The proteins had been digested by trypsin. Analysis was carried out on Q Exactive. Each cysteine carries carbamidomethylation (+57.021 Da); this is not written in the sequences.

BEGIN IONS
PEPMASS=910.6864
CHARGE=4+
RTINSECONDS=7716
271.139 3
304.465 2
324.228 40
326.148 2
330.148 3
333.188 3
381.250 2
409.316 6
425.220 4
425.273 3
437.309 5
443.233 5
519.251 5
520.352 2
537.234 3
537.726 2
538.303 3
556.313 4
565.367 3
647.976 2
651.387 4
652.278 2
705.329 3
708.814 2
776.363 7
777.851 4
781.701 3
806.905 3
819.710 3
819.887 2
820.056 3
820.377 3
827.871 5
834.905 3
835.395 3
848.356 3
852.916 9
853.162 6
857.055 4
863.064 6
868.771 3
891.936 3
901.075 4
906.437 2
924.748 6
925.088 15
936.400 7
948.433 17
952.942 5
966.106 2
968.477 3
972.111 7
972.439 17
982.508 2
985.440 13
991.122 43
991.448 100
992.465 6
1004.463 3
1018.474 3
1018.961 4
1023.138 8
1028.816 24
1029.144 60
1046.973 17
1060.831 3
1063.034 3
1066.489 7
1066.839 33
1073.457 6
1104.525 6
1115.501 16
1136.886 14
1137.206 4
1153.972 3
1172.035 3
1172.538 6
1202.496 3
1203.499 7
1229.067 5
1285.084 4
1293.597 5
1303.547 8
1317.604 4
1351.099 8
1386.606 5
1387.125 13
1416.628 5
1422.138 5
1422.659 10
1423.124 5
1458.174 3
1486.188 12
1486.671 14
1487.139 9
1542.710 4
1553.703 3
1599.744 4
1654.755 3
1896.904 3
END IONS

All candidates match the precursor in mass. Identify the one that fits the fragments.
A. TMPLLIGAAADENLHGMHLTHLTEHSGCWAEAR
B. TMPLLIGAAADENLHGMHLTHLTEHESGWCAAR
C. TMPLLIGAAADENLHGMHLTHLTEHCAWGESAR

TMPLLIGAAADENLHGMHLTHLTEHCAWGESAR (C). Matched b and y ions stand at 35 for A, 35 for B and 39 for C.

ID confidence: 0.99
Peak labels:
* 271.14 = int. GAAA
* 324.23 = int. PLL
* 330.15 = b3+
* 333.19 = y3+
* 425.22 = b4-H2O+
* 437.31 = int. PLLI
* 443.23 = b4+
* 519.25 = y5+
* 537.23 = y9++
* 538.30 = b5-H2O+
* 556.31 = b5+
* 565.37 = int. PLLIGA
* 651.39 = b6-H2O+
* 652.28 = y11++
* 705.33 = y6+
* 708.81 = y12++
* 776.36 = y7+
* 781.70 = y20+++
* 819.71 = y21+++
* 827.87 = y14++
* 901.08 = y23+++
* 906.44 = parent-NH3++++
* 924.75 = y24+++
* 925.09 = y24+++ 13C
* 936.40 = y8+
* 948.43 = y25+++
* 952.94 = y16++
* 972.11 = y26+++
* 972.44 = y26+++ 13C
* 991.12 = y27+++
* 991.45 = y27+++ 13C
* 1018.47 = y17++
* 1028.82 = y28+++
* 1029.14 = y28+++ 13C
* 1046.97 = y18++
* 1066.49 = y29+++
* 1073.46 = y9+
* 1115.50 = y19++
* 1172.04 = y20++
* 1172.54 = y20++ 13C
* 1202.50 = y10+
* 1229.07 = y21++
* 1285.08 = y22-NH3++
* 1293.60 = y22++
* 1303.55 = y11+
* 1351.10 = y23++
* 1386.61 = y24++
* 1416.63 = y12+
* 1422.14 = y25++
* 1486.19 = y27++
* 1542.71 = y28++
* 1553.70 = y13+
* 1654.76 = y14+